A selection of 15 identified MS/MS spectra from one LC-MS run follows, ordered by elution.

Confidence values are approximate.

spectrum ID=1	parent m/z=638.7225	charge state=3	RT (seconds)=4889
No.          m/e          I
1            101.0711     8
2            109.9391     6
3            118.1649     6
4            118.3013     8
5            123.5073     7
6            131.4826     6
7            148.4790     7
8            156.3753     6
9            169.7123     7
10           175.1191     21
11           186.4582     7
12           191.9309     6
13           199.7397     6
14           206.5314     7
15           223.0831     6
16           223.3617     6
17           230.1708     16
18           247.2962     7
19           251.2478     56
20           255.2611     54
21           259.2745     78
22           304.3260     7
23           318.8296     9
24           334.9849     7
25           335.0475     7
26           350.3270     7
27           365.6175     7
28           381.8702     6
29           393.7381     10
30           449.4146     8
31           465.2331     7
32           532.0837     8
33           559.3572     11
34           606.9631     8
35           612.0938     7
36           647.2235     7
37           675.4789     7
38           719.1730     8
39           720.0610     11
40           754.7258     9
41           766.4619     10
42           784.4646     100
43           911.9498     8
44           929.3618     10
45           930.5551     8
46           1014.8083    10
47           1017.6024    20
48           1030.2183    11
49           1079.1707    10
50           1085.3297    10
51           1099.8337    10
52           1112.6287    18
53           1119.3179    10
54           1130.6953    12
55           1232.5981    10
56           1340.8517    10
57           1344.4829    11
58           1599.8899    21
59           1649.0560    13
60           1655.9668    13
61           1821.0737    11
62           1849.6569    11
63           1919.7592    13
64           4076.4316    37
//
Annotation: 175.1191: y1 +R | 559.3572: y5 | 784.4646: y7 +PQ | 1112.6287: y10 +SQI | 1017.6024: b5 | 1130.6953: b6 +I | 766.4619: y7-H2O | 101.0711: imm. Q | 230.1708: intact tag
Rank 1: [TMT6plex]-TK[TMT6plex]NSQIPQGTLIR (highly likely, 90%)

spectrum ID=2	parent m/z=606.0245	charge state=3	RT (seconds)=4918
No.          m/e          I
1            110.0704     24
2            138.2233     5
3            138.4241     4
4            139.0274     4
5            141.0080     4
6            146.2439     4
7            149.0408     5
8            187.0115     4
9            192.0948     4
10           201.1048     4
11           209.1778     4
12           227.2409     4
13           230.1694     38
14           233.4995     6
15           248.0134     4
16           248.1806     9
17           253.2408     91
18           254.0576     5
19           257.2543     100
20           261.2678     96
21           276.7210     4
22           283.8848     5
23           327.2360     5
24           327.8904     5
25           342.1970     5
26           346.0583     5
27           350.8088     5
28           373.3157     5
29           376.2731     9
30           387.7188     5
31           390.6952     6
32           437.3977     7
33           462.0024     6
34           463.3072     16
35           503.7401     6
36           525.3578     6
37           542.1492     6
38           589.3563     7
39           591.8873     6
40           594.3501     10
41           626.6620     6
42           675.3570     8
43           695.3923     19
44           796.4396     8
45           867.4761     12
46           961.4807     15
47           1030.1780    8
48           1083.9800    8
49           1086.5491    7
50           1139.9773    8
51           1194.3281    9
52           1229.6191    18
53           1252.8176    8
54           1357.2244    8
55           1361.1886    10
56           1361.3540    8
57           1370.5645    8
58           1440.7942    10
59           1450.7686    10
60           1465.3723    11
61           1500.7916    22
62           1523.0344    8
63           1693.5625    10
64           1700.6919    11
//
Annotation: 376.2731: y1 +K[TMT6plex] | 463.3072: y2 +S | 594.3501: y3 +M | 695.3923: y4 +T | 796.4396: y5 +T | 867.4761: y6 +A | 1229.6191: y9 +SQF | 1440.7942: b9 | 230.1694: intact tag
Rank 1: [TMT6plex]-K[TMT6plex]SQFATTMSK[TMT6plex] (highly likely, 90%)

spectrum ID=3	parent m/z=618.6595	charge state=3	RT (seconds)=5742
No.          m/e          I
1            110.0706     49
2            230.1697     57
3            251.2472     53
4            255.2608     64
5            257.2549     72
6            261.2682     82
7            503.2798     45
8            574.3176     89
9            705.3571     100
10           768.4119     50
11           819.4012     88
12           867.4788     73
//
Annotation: 768.4119: y6 | 867.4788: y7 +V | 503.2798: b2 +[TMT6plex]-SW | 574.3176: b3 +A | 705.3571: b4 +M | 819.4012: b5 +N | 110.0706: imm. H | 230.1697: intact tag
Rank 1: [TMT6plex]-SWAMNPAVTQNHIR (highly likely, 90%)

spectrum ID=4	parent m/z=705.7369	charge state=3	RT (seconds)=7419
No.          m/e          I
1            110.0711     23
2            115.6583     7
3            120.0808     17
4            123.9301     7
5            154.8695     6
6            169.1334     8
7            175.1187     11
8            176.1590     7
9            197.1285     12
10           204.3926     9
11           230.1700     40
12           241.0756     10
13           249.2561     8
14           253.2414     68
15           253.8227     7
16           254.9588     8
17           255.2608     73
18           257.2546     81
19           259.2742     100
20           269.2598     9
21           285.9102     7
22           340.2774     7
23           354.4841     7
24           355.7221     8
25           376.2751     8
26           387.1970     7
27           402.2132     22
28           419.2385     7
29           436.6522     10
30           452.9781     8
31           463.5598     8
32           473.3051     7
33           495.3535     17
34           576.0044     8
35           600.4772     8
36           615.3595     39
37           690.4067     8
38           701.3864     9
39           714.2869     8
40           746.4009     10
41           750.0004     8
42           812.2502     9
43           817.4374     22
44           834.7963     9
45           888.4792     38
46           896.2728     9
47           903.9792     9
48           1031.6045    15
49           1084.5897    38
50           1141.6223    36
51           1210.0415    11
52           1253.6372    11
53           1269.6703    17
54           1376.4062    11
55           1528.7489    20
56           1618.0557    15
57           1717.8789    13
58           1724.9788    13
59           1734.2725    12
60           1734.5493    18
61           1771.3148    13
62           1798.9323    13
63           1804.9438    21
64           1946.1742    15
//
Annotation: 175.1187: y1 +R | 419.2385: y3 +PF | 615.3595: y5 +PV | 746.4009: y6 +M | 817.4374: y7 +A | 888.4792: y8 +A | 1084.5897: y10 +PV | 1141.6223: y11 +G | 1269.6703: y12 +Q | 1031.6045: b5 | 402.2132: y3-NH3 | 120.0808: imm. F | 230.1700: intact tag
Rank 1: [TMT6plex]-K[TMT6plex]VC[Carbamidomethyl]QGPVAAMPVPFR (almost certain, 99%)

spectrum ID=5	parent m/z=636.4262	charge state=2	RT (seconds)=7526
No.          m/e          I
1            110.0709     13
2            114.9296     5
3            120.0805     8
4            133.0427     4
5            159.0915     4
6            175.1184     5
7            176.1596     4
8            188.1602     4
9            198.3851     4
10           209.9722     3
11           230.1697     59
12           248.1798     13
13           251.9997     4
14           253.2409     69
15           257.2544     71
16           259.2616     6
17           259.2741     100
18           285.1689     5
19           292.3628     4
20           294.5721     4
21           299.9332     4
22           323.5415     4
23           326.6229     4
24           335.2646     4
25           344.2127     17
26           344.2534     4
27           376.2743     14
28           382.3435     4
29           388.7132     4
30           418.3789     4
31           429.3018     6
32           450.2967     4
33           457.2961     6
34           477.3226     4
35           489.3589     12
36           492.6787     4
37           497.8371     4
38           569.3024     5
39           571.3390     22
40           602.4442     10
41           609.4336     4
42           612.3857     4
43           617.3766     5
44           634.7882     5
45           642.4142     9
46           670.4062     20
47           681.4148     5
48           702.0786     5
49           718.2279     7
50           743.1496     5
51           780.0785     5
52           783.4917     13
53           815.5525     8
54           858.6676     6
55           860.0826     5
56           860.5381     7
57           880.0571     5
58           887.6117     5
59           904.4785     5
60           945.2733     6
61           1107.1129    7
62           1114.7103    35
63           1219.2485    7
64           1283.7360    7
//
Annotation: 376.2743: y1 +K[TMT6plex] | 489.3589: y2 +L | 602.4442: y3 +I | 815.5525: y5 +NV | 344.2127: b1 +[TMT6plex]-N | 457.2961: b2 +I | 571.3390: b3 +N | 670.4062: b4 +V | 783.4917: b5 +I | 429.3018: a2 | 642.4142: a4 | 230.1697: intact tag
Rank 1: [TMT6plex]-NINVILK[TMT6plex] (highly likely, 95%)

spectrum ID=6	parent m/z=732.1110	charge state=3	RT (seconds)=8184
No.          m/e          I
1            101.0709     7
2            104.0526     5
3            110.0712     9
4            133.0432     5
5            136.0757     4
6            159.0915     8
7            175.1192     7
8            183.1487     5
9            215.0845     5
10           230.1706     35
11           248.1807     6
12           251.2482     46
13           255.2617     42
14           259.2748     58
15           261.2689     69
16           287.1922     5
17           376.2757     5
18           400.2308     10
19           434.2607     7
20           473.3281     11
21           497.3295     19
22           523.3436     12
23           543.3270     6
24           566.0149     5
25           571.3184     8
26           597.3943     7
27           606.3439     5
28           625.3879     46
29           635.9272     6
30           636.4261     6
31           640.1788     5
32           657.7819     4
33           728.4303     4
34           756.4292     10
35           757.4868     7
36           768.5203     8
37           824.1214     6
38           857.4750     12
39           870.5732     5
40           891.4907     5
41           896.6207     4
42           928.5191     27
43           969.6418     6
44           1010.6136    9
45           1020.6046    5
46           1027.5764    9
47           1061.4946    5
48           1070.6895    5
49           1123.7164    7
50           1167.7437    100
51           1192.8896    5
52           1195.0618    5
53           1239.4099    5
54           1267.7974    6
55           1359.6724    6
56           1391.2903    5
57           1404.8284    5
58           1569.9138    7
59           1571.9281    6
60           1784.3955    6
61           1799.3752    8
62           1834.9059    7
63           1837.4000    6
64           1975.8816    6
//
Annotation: 175.1192: y1 +R | 400.2308: y3 +PQ | 757.4868: y4 +K[TMT6plex] | 870.5732: y5 +L | 969.6418: y6 +V | 1070.6895: y7 +T | 1167.7437: y8 +P | 287.1922: b1 +[TMT6plex]-G | 497.3295: b3 +PL | 625.3879: b4 +Q | 756.4292: b5 +M | 857.4750: b6 +T | 928.5191: b7 +A | 1027.5764: b8 +V | 1010.6136: b15^2 | 597.3943: a4 | 728.4303: a5 | 768.5203: internal-PTVLK[TMT6plex] | 101.0709: imm. Q | 104.0526: imm. M | 230.1706: intact tag
Rank 1: [TMT6plex]-GPLQMTAVPTVLK[TMT6plex]PQR (almost certain, 99%)

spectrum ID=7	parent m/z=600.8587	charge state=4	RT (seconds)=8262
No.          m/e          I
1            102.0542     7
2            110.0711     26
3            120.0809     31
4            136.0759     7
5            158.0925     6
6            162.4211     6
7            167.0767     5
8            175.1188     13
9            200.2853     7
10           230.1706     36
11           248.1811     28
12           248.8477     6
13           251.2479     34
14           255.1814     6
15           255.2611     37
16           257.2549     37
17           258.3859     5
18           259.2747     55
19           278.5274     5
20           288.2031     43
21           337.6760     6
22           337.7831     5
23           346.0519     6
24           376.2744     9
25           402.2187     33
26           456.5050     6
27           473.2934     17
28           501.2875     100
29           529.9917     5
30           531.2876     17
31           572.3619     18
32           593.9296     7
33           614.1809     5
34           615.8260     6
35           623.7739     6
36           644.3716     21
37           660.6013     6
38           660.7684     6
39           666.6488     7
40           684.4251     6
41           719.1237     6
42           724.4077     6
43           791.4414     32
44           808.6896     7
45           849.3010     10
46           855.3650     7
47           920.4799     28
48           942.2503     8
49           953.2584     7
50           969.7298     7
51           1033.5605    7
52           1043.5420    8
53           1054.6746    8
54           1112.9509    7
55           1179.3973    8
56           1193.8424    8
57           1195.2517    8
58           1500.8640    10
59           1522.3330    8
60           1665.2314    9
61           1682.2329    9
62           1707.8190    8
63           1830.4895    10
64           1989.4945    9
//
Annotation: 175.1188: y1 +R | 288.2031: y2 +I | 531.2876: y4 +QD | 644.3716: y5 +L | 791.4414: y6 +F | 920.4799: y7 +E | 1033.5605: y8 +L | 684.4251: b8^2 | 158.0925: y1-NH3 | 102.0542: imm. E | 120.0809: imm. F | 230.1706: intact tag
Rank 1: [TMT6plex]-RK[TMT6plex]PVNSLNLEFLQDIR (highly likely, 90%)

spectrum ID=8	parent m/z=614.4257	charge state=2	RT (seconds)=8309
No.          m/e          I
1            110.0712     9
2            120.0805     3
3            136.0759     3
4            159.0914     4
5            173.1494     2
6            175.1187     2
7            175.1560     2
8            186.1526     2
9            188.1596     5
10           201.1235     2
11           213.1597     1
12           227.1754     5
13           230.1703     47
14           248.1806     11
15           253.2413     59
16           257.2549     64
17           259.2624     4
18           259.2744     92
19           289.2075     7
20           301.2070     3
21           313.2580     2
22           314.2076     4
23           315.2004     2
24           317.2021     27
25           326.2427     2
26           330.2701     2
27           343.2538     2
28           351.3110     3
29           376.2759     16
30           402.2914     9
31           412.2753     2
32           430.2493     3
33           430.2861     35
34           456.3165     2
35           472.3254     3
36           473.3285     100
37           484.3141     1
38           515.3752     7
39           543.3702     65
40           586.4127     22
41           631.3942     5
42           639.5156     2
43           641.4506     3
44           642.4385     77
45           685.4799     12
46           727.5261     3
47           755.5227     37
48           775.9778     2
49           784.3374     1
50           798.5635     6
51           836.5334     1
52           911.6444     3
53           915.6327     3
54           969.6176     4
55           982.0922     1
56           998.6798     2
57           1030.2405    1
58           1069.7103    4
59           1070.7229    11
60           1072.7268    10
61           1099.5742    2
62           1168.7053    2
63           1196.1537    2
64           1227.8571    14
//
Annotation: 376.2759: y1 +K[TMT6plex] | 473.3285: y2 +P | 586.4127: y3 +I | 685.4799: y4 +V | 798.5635: y5 +L | 911.6444: y6 +L | 317.2021: b1 +[TMT6plex]-S | 430.2861: b2 +L | 543.3702: b3 +L | 642.4385: b4 +V | 755.5227: b5 +I | 412.2753: b2-H2O | 289.2075: a1 | 402.2914: a2 | 515.3752: a3 | 727.5261: a5 | 213.1597: internal-LV | 227.1754: internal-LL | 326.2427: internal-LLV | 230.1703: intact tag
Rank 1: [TMT6plex]-SLLVIPK[TMT6plex] (almost certain, 99%)

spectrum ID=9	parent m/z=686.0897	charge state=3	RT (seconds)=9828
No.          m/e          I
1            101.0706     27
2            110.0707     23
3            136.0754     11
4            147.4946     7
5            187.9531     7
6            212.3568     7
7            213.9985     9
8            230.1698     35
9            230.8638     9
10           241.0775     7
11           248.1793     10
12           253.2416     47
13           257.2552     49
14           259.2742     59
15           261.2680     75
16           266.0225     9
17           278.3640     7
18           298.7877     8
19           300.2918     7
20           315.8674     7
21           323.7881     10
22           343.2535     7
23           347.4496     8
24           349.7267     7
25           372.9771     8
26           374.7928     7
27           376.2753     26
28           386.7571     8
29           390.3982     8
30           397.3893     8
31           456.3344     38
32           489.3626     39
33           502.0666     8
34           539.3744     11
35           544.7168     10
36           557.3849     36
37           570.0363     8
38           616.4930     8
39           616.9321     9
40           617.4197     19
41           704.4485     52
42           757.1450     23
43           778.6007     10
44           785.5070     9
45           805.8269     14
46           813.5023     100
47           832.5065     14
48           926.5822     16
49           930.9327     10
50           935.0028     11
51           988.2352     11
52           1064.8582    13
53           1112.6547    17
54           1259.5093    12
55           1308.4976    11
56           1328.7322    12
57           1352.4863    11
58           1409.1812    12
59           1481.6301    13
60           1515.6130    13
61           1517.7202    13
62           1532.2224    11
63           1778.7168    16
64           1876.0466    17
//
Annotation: 376.2753: y1 +K[TMT6plex] | 489.3626: y2 +L | 617.4197: y3 +Q | 704.4485: y4 +S | 832.5065: y5 +Q | 343.2535: b1 +[TMT6plex]-L | 456.3344: b2 +L | 557.3849: b3 +T | 813.5023: b5 +QQ | 926.5822: b6 +I | 1112.6547: y8-H2O | 539.3744: b3-H2O | 785.5070: a5 | 101.0706: imm. Q | 230.1698: intact tag
Rank 1: [TMT6plex]-LLTQQIQGLQSQLK[TMT6plex] (almost certain, 99%)

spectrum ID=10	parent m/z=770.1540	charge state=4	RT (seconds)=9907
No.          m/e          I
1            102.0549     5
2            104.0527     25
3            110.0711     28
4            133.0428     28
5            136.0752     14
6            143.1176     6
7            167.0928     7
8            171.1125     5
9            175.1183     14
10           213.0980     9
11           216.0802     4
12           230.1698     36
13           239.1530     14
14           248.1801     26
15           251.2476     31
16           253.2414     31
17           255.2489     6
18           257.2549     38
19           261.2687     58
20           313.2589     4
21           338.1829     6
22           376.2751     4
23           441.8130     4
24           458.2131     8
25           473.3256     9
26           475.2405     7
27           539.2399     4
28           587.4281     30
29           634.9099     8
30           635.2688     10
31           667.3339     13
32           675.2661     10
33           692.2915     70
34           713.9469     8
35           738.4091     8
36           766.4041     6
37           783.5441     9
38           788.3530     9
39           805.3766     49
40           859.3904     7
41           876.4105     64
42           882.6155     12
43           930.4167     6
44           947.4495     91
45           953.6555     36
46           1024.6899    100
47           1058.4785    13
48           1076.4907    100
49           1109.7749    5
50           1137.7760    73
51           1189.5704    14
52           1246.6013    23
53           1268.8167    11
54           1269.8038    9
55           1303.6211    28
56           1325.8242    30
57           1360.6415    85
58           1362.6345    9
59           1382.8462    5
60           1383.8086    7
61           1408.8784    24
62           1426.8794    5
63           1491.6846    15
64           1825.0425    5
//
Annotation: 175.1183: y1 +R | 338.1829: y2 +Y | 475.2405: y3 +H | 635.2688: y4 +C[Carbamidomethyl] | 692.2915: y5 +G | 805.3766: y6 +L | 876.4105: y7 +A | 947.4495: y8 +A | 1076.4907: y9 +E | 1189.5704: y10 +L | 1246.6013: y11 +G | 1303.6211: y12 +G | 1360.6415: y13 +G | 1491.6846: y14 +M | 587.4281: b1 +[TMT6plex]-K[TMT6plex] | 783.5441: b3 +PV | 882.6155: b4 +V | 441.8130: b4^2 | 953.6555: b5 +A | 1024.6899: b6 +A | 1137.7760: b7 +I | 1268.8167: b8 +M | 634.9099: b8^2 | 1325.8242: b9 +G | 1426.8794: b10 +T | 713.9469: b10^2 | 458.2131: y3-NH3 | 675.2661: y5-NH3 | 788.3530: y6-NH3 | 859.3904: y7-NH3 | 930.4167: y8-NH3 | 1058.4785: y9-H2O | 1408.8784: b10-H2O | 1109.7749: a7 | 143.1176: internal-VA-CO | 171.1125: internal-VA | 102.0549: imm. E | 104.0527: imm. M | 110.0711: imm. H | 133.0428: imm. C(cam) | 136.0752: imm. Y | 230.1698: intact tag
Rank 1: [TMT6plex]-K[TMT6plex]PVVAAIMGTC[Carbamidomethyl]MGGGLEAALGC[Carbamidomethyl]HYR (almost certain, 99%)

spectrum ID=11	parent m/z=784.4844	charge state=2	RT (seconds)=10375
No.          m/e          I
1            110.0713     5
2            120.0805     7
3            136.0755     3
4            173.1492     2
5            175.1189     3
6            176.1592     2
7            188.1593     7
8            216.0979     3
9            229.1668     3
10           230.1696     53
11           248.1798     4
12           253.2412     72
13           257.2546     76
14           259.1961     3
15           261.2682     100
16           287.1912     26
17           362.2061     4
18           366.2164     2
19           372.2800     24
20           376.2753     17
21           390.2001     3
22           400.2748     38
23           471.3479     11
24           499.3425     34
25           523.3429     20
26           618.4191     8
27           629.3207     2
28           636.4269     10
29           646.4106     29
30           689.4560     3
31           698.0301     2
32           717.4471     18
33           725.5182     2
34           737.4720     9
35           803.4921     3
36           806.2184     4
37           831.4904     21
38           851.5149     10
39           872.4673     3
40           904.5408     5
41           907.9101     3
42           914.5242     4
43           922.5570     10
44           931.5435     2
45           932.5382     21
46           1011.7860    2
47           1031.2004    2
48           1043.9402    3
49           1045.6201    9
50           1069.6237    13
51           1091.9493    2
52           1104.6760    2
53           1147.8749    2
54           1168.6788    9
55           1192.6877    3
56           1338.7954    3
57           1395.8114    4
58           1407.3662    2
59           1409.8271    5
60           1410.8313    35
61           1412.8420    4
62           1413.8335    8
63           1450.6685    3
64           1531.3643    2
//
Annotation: 376.2753: y1 +K[TMT6plex] | 523.3429: y2 +F | 636.4269: y3 +L | 737.4720: y4 +T | 851.5149: y5 +N | 922.5570: y6 +A | 1069.6237: y7 +F | 1168.6788: y8 +V | 287.1912: b1 +[TMT6plex]-G | 400.2748: b2 +I | 499.3425: b3 +V | 646.4106: b4 +F | 717.4471: b5 +A | 831.4904: b6 +N | 932.5382: b7 +T | 1045.6201: b8 +L | 1192.6877: b9 +F | 618.4191: y3-H2O | 904.5408: y6-H2O | 914.5242: b7-H2O | 259.1961: a1 | 372.2800: a2 | 471.3479: a3 | 689.4560: a5 | 803.4921: a6 | 216.0979: internal-NT | 362.2061: internal-TLF | 120.0805: imm. F | 230.1696: intact tag
Rank 1: [TMT6plex]-GIVFANTLFK[TMT6plex] (almost certain, 99%)

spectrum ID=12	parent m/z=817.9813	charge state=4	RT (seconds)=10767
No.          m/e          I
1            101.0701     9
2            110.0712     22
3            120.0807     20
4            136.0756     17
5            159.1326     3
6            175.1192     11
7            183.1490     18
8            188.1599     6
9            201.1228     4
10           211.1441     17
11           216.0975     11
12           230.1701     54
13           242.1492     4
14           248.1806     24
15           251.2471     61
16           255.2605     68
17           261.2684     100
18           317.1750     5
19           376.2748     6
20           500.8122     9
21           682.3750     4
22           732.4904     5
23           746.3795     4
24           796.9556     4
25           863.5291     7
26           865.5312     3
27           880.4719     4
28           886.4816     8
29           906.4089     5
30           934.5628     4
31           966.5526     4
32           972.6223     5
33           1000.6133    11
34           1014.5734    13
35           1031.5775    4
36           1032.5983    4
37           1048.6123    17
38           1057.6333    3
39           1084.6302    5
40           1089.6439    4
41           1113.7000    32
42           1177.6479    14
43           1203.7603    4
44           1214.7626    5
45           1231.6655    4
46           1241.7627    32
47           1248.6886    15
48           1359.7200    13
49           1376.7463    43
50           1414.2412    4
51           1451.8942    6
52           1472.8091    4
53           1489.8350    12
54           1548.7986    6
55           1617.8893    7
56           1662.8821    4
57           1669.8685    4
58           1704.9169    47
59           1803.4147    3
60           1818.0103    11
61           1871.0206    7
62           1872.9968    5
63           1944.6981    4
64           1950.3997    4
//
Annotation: 175.1192: y1 +R | 732.4904: y4 +LK[TMT6plex]S | 863.5291: y5 +M | 934.5628: y6 +A | 1048.6123: y7 +N | 1177.6479: y8 +E | 1248.6886: y9 +A | 1376.7463: y10 +Q | 1489.8350: y11 +L | 1617.8893: y12 +Q | 1704.9169: y13 +S | 1818.0103: y14 +I | 1014.5734: y16^2 +PL | 1000.6133: b5 | 500.8122: b5^2 | 1113.7000: b6 +L | 1241.7627: b7 +Q | 1451.8942: b9 +PL | 1031.5775: y7-NH3 | 1231.6655: y9-NH3 | 1359.7200: y10-NH3 | 1472.8091: y11-NH3 | 972.6223: a5 | 101.0701: imm. Q | 230.1701: intact tag
Rank 1: [TMT6plex]-GK[TMT6plex]LNELQPLISQLQAENAMLK[TMT6plex]SR (almost certain, 99%)

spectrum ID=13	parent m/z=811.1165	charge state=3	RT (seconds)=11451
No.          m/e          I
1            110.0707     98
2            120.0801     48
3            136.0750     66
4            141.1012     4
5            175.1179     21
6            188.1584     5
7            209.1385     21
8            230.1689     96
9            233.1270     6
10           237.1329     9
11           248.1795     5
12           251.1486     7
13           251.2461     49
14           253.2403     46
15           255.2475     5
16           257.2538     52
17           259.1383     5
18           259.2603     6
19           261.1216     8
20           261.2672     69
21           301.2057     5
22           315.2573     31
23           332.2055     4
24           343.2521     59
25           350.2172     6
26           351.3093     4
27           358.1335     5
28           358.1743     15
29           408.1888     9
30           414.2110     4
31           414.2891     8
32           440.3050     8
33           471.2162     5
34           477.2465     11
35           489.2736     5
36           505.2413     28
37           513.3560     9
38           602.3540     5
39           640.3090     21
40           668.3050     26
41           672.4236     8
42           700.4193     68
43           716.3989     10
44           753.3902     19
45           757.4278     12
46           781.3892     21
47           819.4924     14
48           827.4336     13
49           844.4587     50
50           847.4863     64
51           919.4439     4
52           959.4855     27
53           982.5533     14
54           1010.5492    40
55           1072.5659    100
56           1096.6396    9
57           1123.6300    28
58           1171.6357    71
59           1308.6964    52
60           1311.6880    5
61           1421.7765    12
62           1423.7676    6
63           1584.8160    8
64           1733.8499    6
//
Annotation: 175.1179: y1 +R | 489.2736: y4 +NVT | 602.3540: y5 +L | 716.3989: y6 +N | 844.4587: y7 +Q | 959.4855: y8 +D | 1072.5659: y9 +L | 1171.6357: y10 +V | 1308.6964: y11 +H | 1421.7765: y12 +L | 343.2521: b1 +[TMT6plex]-I | 440.3050: b2 +P | 700.4193: b4 +PY | 847.4863: b5 +F | 1010.5492: b6 +Y | 1123.6300: b7 +L | 259.1383: y2-NH3 | 827.4336: y7-NH3 | 315.2573: a1 | 672.4236: a4 | 819.4924: a5 | 982.5533: a6 | 209.1385: internal-HV-CO | 233.1270: internal-PY-CO | 237.1329: internal-HV | 251.1486: internal-LH | 261.1216: internal-PY | 350.2172: internal-LHV | 358.1335: internal-DQN | 358.1743: internal-PPY | 408.1888: internal-PYF | 414.2110: internal-YLH | 471.2162: internal-LDQN | 505.2413: internal-PPYF | 668.3050: internal-PPYFY | 781.3892: internal-PPYFYL | 110.0707: imm. H | 120.0801: imm. F | 136.0750: imm. Y | 230.1689: intact tag
Rank 1: [TMT6plex]-IPPYFYLHVLDQNLNVTR (almost certain, 99%)

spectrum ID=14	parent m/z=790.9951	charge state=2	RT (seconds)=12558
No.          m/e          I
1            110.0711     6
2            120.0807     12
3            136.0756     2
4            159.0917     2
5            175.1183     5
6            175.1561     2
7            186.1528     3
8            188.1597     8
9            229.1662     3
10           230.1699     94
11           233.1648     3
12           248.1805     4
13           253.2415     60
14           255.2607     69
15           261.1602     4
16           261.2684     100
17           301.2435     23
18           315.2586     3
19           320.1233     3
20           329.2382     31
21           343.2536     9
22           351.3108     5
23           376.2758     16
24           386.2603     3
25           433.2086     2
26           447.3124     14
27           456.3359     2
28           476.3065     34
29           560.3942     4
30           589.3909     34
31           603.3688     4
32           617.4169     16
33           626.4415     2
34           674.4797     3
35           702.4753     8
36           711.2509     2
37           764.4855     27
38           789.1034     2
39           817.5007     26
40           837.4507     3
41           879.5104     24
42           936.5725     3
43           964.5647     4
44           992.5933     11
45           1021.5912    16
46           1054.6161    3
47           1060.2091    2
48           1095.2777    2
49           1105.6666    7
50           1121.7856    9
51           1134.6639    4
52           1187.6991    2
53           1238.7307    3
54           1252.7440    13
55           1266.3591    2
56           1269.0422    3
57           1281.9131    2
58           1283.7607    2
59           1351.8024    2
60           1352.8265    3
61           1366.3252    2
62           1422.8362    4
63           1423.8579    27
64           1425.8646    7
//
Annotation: 376.2758: y1 +K[TMT6plex] | 447.3124: y2 +A | 560.3942: y3 +L | 617.4169: y4 +G | 764.4855: y5 +F | 879.5104: y6 +D | 992.5933: y7 +I | 1252.7440: y9 +FL | 329.2382: b1 +[TMT6plex]-V | 476.3065: b2 +F | 589.3909: b3 +L | 702.4753: b4 +I | 817.5007: b5 +D | 964.5647: b6 +F | 1021.5912: b7 +G | 1134.6639: b8 +L | 1187.6991: b9-H2O | 301.2435: a1 | 674.4797: a4 | 936.5725: a6 | 233.1648: internal-FL-CO | 261.1602: internal-FL | 320.1233: internal-DFG | 433.2086: internal-IDFG | 120.0807: imm. F | 230.1699: intact tag
Rank 1: [TMT6plex]-VFLIDFGLAK[TMT6plex] (almost certain, 99%)

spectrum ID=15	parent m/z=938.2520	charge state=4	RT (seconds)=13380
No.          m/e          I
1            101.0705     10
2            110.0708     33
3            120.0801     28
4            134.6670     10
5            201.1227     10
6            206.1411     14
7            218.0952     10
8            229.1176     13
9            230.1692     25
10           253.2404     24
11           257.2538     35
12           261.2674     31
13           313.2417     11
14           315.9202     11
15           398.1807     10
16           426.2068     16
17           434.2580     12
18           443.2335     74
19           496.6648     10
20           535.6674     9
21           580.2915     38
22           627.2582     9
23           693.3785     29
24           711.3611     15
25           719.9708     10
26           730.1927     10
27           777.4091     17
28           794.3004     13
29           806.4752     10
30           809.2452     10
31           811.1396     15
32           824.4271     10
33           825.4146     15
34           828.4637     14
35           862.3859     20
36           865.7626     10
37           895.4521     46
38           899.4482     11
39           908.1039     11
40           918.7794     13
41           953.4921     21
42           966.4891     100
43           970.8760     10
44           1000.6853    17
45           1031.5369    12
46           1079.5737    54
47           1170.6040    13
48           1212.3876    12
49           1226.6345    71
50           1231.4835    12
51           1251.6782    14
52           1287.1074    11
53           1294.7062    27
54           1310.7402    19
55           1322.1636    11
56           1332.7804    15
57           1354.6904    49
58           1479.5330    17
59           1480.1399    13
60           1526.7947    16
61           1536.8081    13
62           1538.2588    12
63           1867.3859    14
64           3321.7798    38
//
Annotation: 443.2335: y5 | 580.2915: y6 +H | 693.3785: y7 +I | 824.4271: y8 +M | 895.4521: y9 +A | 966.4891: y10 +A | 1079.5737: y11 +L | 1226.6345: y12 +F | 1354.6904: y13 +Q | 434.2580: b2 +[TMT6plex]-GF | 711.3611: b4 +YN | 953.4921: b6 +LE | 1310.7402: b7 +K[TMT6plex] | 426.2068: y5-NH3 | 201.1227: internal-DI-CO | 229.1176: internal-DI | 101.0705: imm. Q | 110.0708: imm. H | 120.0801: imm. F | 230.1692: intact tag
Rank 1: [TMT6plex]-GFYNLEK[TMT6plex]PGEFTNIVDIQFLAAMIHPGGGR (highly likely, 90%)

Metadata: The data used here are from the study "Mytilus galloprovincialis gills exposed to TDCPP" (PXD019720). The sample analysed here came from Mytilus galloprovincialis. Mediterranean mussels were exposed for 7 and 28 days to seawater (control), an acetone solvent control, or 10 µg/L of the flame retardant TDCPP, and their gill proteomes were compared. Gill protein pools from the six treatments were labelled with TMT 6-plex, with one pool per treatment in each of three multiplexed experiments. Each experiment was split into eight high-pH reversed-phase fractions. Sample conditions: run type: fraction series; material: gills; mixed conditions: control, solvent control (acetone) and TDCPP 10 µg/L at 7 and 28 days; extract: high pH reversed-phase peptide fraction; fraction: fraction 8. The protein sample was treated with trypsin for digestion. Acquisition was done on LTQ Orbitrap Elite.